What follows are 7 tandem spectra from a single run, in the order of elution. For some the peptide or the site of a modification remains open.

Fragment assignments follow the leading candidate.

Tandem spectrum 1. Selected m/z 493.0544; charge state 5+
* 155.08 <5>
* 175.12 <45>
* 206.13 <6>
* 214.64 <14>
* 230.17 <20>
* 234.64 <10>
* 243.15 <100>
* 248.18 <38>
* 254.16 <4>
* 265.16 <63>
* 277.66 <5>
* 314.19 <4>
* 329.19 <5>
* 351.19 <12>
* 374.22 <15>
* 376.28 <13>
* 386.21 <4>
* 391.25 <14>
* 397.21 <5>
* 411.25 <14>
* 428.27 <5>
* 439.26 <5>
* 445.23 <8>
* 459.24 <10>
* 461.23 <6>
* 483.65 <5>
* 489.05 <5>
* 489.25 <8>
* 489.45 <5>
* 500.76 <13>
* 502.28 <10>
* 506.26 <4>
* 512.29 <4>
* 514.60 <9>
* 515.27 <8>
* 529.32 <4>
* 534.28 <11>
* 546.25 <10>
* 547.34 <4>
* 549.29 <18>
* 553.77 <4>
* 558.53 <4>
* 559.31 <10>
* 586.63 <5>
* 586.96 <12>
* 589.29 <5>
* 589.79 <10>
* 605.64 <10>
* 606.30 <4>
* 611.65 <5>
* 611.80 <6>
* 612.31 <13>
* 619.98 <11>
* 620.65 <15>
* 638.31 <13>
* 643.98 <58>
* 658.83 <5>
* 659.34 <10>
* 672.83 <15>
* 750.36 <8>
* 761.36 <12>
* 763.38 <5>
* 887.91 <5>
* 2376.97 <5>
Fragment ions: 175.12 [y_1 +R]; 428.27 [y_3 +PR]; 214.64 [y_3 2+]; 529.32 [y_4 +T]; 265.16 [y_4 2+]; 351.19 [y_6 2+ +GD]; 500.76 [y_9 2+ +GIE]; 549.29 [y_10 2+ +P]; 514.60 [y_15 3+]; 374.22 [b_2 +[+229.1629]-SG]; 502.28 [b_3 +Q]; 559.31 [b_4 +G]; 761.36 [b_6 +SD]; 459.24 [b_7 2+ +R]; 586.63 [b_16 3+]; 605.64 [b_17 3+ +G]; 643.98 [b_18 3+ +D]; 314.19 [y_2-NH3]; 411.25 [y_3-NH3]; 206.13 [y_3-NH3 2+]; 512.29 [y_4-NH3]; 672.83 [b_12-NH3 2+]; 489.05 [prec-NH3 5+]; 155.08 [int(PG)]; 254.16 [int(RP)]; 397.21 [int(PGIE)]; 230.17 [intact tag]; 489.25 [prec-NH3 5+ 13C]; 489.45 [prec-NH3 5+ 13C2]; 586.96 [b_16 3+ 13C]
Peptide matches:
1) [+229.1629]-SGQGSDRGSGSRPGIEGDTPRR isolated at M+3 (99%)
Mods: a TMT 6/10/11-plex tag on the N-terminus
Residues the ladder does not order: S1-G2, S5-D6, G8-R12, G14-E16, P20-R21

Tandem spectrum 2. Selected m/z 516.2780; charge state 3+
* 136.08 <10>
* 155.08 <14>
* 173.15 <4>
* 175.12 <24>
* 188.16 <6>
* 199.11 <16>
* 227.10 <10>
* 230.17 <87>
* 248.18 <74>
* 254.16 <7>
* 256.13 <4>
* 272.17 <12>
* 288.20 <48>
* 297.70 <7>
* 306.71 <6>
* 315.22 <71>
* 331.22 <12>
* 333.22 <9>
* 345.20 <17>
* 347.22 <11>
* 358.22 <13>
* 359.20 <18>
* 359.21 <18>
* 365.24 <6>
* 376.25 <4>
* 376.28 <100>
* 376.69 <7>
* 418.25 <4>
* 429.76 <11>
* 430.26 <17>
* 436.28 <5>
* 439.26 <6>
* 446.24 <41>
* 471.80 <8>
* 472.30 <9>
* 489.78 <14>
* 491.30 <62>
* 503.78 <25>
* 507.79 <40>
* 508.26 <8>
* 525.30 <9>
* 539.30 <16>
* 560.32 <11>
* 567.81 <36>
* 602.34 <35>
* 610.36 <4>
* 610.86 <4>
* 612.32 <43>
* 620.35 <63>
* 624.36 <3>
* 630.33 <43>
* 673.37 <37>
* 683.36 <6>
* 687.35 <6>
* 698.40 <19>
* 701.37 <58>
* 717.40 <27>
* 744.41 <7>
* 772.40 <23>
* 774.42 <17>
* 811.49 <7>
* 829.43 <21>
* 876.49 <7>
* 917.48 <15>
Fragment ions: 376.28 [y_1 +K[+229.1629]]; 491.30 [y_2 +D]; 620.35 [y_3 +E]; 717.40 [y_4 +P]; 359.20 [y_4 2+]; 774.42 [y_5 +G]; 359.21 [b_1 +[+229.1629]-E]; 446.24 [b_2 +S]; 630.33 [b_4 +PS]; 701.37 [b_5 +A]; 772.40 [b_6 +A]; 829.43 [b_7 +G]; 602.34 [y_3-H2O]; 612.32 [b_4-H2O]; 683.36 [b_5-H2O]; 331.22 [a_1]; 418.25 [a_2]; 673.37 [a_5]; 744.41 [a_6]; 155.08 [int(GP)]; 199.11 [int(PE-CO)]; 227.10 [int(PE)]; 256.13 [int(PSA)]; 230.17 [intact tag]
Peptide matches:
1) [+229.1629]-ESPSAAGPEDK[+229.1629] isolated at M+1 (99%)
Mods: a TMT 6/10/11-plex tag on the N-terminus and a TMT 6/10/11-plex tag on K11
Residues the ladder does not order: P3-S4

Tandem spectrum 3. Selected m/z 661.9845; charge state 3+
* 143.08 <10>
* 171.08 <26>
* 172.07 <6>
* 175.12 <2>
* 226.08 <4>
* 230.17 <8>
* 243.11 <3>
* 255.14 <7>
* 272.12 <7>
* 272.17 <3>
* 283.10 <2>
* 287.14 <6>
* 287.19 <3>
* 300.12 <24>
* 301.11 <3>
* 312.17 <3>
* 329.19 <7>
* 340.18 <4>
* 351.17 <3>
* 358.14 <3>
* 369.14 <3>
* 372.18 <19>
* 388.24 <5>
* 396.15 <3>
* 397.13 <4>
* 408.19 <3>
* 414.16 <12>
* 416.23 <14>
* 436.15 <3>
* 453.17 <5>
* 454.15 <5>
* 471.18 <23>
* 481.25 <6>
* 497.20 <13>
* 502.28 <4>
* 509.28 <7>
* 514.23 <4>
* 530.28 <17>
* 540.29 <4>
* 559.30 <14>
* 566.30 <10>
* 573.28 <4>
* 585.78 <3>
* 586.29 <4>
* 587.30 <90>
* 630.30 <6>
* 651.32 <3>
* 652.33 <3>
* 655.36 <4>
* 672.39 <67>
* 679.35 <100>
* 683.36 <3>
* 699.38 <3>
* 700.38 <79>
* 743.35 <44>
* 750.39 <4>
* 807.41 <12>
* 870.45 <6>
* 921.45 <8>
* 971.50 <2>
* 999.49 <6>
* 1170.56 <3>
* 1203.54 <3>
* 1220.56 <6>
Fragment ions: 175.12 [y_1 +R]; 272.17 [y_2 +P]; 329.19 [y_3 +G]; 573.28 [y_5 +PM[+15.9949]]; 287.14 [y_5 2+]; 630.30 [y_6 +G]; 743.35 [y_7 +P[+15.9949]]; 372.18 [y_7 2+]; 287.19 [b_1 +[+229.1629]-G]; 416.23 [b_2 +E]; 530.28 [b_3 +N]; 587.30 [b_4 +G]; 700.38 [b_5 +L]; 870.45 [b_7 +P[+15.9949]G]; 999.49 [b_8 +E]; 1170.56 [b_10 +NG]; 255.14 [y_2-NH3]; 312.17 [y_3-NH3]; 509.28 [y_5-CH4SO]; 566.30 [y_6-CH4SO]; 679.35 [y_7-CH4SO]; 340.18 [y_7-CH4SO 2+]; 750.39 [y_8-CH4SO]; 807.41 [y_9-CH4SO]; 921.45 [y_10-CH4SO]; 1220.56 [y_13-CH4SO]; 683.36 [b_5-NH3]; 388.24 [a_2]; 502.28 [a_3]; 559.30 [a_4]; 672.39 [a_5]; 971.50 [a_8]; 143.08 [int(P[+15.9949]G-CO)]; 171.08 [int(P[+15.9949]G)]; 172.07 [int(NG)]; 243.11 [int(NGA)]; 283.10 [int(ENG-H2O)]; 300.12 [int(P[+15.9949]GE)]; 301.11 [int(ENG)]; 358.14 [int(GENG)]; 414.16 [int(P[+15.9949]GEN)]; 471.18 [int(P[+15.9949]GENG)]; 230.17 [intact tag]
Peptide matches:
1) [+229.1629]-GENGLP[+15.9949]GENGAP[+15.9949]GPM[+15.9949]GPR (65%)
2) [+229.1629]-GENGLP[+15.9949]GENGAP[+15.9949]GP[+15.9949]MGPR (10%)

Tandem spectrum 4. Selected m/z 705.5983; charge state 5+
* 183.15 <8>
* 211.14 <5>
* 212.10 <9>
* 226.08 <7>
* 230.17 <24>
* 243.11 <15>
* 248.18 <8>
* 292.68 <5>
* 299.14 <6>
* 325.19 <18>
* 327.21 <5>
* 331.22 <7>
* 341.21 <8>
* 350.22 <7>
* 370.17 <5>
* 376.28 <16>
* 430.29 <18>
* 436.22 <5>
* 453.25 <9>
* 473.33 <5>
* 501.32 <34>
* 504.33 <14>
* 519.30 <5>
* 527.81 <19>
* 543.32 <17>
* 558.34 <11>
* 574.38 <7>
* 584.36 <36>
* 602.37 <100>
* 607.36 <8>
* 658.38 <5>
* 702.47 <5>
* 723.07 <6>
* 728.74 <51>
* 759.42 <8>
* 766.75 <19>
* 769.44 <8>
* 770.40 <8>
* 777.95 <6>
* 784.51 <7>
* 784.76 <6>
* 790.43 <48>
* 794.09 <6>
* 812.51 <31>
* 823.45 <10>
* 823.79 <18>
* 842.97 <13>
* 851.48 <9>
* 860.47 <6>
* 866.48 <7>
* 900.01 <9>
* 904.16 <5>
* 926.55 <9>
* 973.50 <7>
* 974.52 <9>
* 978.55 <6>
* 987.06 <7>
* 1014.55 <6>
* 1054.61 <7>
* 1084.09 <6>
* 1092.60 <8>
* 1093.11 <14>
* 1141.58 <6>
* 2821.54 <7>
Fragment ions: 376.28 [y_1 +K[+229.1629]]; 504.33 [y_2 +Q]; 702.47 [y_4 +VV]; 607.36 [y_8 2+]; 777.95 [y_12 2+]; 851.48 [y_13 2+ +F]; 987.06 [y_16 2+ +SAI]; 658.38 [y_16 3+]; 1092.60 [y_18 2+ +PN]; 728.74 [y_18 3+]; 766.75 [y_19 3+ +N]; 790.43 [y_20 3+ +A]; 823.45 [y_21 3+ +V]; 904.16 [y_23 3+ +NQ]; 331.22 [b_1 +[+229.1629]-T]; 430.29 [b_2 +V]; 501.32 [b_3 +A]; 602.37 [b_4 +T]; 812.51 [b_6 +PL]; 926.55 [b_7 +N]; 1054.61 [b_8 +Q]; 769.44 [y_12-NH3 2+]; 842.97 [y_13-NH3 2+]; 978.55 [y_16-NH3 2+]; 1084.09 [y_18-NH3 2+]; 584.36 [b_4-H2O]; 473.33 [a_3]; 574.38 [a_4]; 784.51 [a_6]; 183.15 [int(PL-CO)]; 211.14 [int(PL)]; 212.10 [int(NP)]; 243.11 [int(NQ)]; 299.14 [int(PNS)]; 325.19 [int(PLN)]; 370.17 [int(PNSA)]; 453.25 [int(PLNQ)]; 230.17 [intact tag]; 823.79 [y_21 3+ 13C]; 1093.11 [y_18 2+ 13C]
Peptide matches:
1) [+229.1629]-TVATPLNQVANPNSAIFGGARPREEVVQK[+229.1629] isolated at M+2 (90%)
2) [+229.1629]-TVATPLNQVANPN[+0.9840]SAIFGGARPREEVVQK[+229.1629] isolated at M+1 (5%)
Mods: a TMT 6/10/11-plex tag on the N-terminus and a TMT 6/10/11-plex tag on K29
Residues the ladder does not order: P5-L6, P12-N13, S14-I16, G18-R21, P22-E25

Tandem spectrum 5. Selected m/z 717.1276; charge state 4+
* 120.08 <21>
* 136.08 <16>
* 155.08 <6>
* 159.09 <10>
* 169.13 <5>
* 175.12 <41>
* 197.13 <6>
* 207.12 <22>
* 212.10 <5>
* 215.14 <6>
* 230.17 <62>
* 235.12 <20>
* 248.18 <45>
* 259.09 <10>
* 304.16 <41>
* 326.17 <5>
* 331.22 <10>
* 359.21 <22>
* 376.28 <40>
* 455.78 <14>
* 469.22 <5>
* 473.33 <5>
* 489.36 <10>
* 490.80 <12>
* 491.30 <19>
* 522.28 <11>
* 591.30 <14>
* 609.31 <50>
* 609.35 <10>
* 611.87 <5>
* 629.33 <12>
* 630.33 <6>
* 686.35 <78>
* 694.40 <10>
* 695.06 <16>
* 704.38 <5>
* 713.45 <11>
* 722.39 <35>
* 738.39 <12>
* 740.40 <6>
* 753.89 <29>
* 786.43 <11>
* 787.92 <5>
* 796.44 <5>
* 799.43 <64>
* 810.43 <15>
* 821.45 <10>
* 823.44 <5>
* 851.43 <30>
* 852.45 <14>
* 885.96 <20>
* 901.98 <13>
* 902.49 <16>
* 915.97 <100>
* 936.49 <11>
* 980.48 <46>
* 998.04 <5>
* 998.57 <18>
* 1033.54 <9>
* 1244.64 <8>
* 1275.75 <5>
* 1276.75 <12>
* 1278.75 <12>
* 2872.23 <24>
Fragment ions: 175.12 [y_1 +R]; 304.16 [y_2 +E]; 629.33 [y_5 +PVE]; 686.35 [y_6 +G]; 799.43 [y_7 +L]; 936.49 [y_8 +H]; 1033.54 [y_9 +P]; 1244.64 [y_11 +PN]; 821.45 [y_15 2+]; 885.96 [y_16 2+ +E]; 359.21 [b_1 +[+229.1629]-E]; 522.28 [b_2 +Y]; 609.31 [b_3 +S]; 722.39 [b_4 +I]; 851.43 [b_5 +E]; 980.48 [b_6 +E]; 753.89 [b_11 2+]; 810.43 [b_12 2+ +I]; 915.97 [b_14 2+ +PN]; 591.30 [b_3-H2O]; 704.38 [b_4-H2O]; 331.22 [a_1]; 694.40 [a_4]; 823.44 [a_5]; 155.08 [int(GP)]; 169.13 [int(PV-CO)]; 197.13 [int(PV)]; 207.12 [int(PH-CO)]; 212.10 [int(PN)]; 235.12 [int(PH)]; 259.09 [int(EE)]; 326.17 [int(PVE)]; 136.08 [immonium Y]; 230.17 [intact tag]
Peptide matches:
1) [+229.1629]-EYSIEEIEAGRIPNPHLGPVEER isolated at M+2 (99%)
Mods: a TMT 6/10/11-plex tag on the N-terminus
Residues the ladder does not order: A9-R11, P13-N14, P19-E21

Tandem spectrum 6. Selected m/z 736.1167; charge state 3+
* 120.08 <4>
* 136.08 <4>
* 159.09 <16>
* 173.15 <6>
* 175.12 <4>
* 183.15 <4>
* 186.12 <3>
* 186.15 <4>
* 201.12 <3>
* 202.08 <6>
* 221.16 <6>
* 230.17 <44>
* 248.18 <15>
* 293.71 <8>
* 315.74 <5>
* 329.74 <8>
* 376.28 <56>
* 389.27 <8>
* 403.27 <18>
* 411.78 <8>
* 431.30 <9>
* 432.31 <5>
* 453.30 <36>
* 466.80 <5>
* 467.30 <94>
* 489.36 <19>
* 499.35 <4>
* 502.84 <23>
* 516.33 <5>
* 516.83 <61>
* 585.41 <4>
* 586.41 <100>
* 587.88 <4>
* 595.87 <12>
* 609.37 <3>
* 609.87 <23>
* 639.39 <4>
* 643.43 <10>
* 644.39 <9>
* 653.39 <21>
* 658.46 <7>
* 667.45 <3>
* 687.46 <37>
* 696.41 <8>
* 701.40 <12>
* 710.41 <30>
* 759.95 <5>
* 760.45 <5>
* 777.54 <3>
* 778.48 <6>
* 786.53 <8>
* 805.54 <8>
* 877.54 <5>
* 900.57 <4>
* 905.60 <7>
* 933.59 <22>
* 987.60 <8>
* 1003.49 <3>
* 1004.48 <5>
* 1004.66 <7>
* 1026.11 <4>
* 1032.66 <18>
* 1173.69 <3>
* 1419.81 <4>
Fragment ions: 376.28 [y_1 +K[+229.1629]]; 489.36 [y_2 +L]; 586.41 [y_3 +P]; 293.71 [y_3 2+]; 687.46 [y_4 +T]; 786.53 [y_5 +V]; 900.57 [y_6 +N]; 987.60 [y_7 +S]; 1173.69 [y_8 +W]; 658.46 [b_2 +[+229.1629]-K[+229.1629]A]; 329.74 [b_2 2+]; 805.54 [b_3 +F]; 403.27 [b_3 2+]; 933.59 [b_4 +Q]; 467.30 [b_4 2+]; 1032.66 [b_5 +V]; 516.83 [b_5 2+]; 609.87 [b_6 2+ +W]; 653.39 [b_7 2+ +S]; 1419.81 [b_8 +N]; 710.41 [b_8 2+]; 759.95 [b_9 2+ +V]; 644.39 [b_7-H2O 2+]; 701.40 [b_8-H2O 2+]; 777.54 [a_3]; 905.60 [a_4]; 1004.66 [a_5]; 201.12 [int(VT)]; 202.08 [int(SN)]; 120.08 [immonium F]; 159.09 [immonium W]; 230.17 [intact tag]; 760.45 [b_9 2+ 13C]
Peptide matches:
1) [+229.1629]-K[+229.1629]AFQVWSNVTPLK[+229.1629] isolated at M+1 (99%)
Mods: a TMT 6/10/11-plex tag on the N-terminus, a TMT 6/10/11-plex tag on K1 and a TMT 6/10/11-plex tag on K13
Residues the ladder does not order: K1-A2

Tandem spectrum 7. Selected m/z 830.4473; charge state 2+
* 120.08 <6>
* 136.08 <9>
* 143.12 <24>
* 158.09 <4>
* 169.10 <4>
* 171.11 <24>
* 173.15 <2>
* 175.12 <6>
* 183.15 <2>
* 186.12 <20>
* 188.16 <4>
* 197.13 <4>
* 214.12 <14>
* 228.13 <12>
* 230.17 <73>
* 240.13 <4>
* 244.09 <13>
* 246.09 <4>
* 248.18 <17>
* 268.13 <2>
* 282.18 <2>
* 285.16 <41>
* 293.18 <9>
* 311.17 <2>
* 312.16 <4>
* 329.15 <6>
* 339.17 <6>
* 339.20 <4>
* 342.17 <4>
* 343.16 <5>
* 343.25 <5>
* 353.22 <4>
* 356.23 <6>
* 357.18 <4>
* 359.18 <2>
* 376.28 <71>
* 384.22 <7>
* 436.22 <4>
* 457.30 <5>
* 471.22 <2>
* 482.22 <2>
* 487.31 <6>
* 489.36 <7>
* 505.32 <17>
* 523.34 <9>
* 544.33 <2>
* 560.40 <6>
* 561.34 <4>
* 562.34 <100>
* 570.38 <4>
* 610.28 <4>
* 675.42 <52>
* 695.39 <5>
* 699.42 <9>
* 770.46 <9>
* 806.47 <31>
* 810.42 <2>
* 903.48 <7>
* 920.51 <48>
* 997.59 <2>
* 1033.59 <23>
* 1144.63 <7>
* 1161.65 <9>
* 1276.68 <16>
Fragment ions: 376.28 [y_1 +K[+229.1629]]; 505.32 [y_2 +E]; 562.34 [y_3 +G]; 675.42 [y_4 +L]; 806.47 [y_5 +M]; 920.51 [y_6 +N]; 1033.59 [y_7 +L]; 1161.65 [y_8 +Q]; 1276.68 [y_9 +D]; 171.11 [b_2 +GL]; 285.16 [b_3 +N]; 384.22 [b_4 +V]; 487.31 [y_2-H2O]; 544.33 [y_3-H2O]; 903.48 [y_6-NH3]; 1144.63 [y_8-NH3]; 268.13 [b_3-NH3]; 482.22 [b_5-NH3]; 610.28 [b_6-NH3]; 143.12 [a_2]; 356.23 [a_4]; 186.12 [int(NV-CO)]; 214.12 [int(NV)]; 228.13 [int(LN)]; 244.09 [int(DQ)]; 246.09 [int(NM)]; 329.15 [int(NVD)]; 343.16 [int(VDQ)]; 357.18 [int(DQL)]; 359.18 [int(LNM)]; 471.22 [int(DQLN)]; 230.17 [intact tag]
Peptide matches:
1) GLNVDQLNMLGEK[+229.1629] (99%)
Mods: a TMT 6/10/11-plex tag on K13
Residues the ladder does not order: G1-L2

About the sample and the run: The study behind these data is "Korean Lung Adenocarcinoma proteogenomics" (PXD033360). Source organism: Homo sapiens. Proteogenomic study of lung adenocarcinoma in never-smokers lacking EGFR and ALK alterations, integrating genome, transcriptome and TMT-based proteome and phosphoproteome of tumors and adjacent normal tissue. Tumors were classified into proliferation, immune, angiogenesis and metabolism subgroups with distinct outcomes. Each run is one high-pH fraction of a TMT 10-plex set mixing several patients' samples. Conditions of this sample: material: lung tissue; clinical group: never-smoker lung adenocarcinoma without EGFR or ALK alteration; extract: tryptic peptides, high-pH reversed-phase fraction, global proteome; fraction: 10. The protease here was trypsin. MS instrument: Q Exactive | fragmentation: HCD.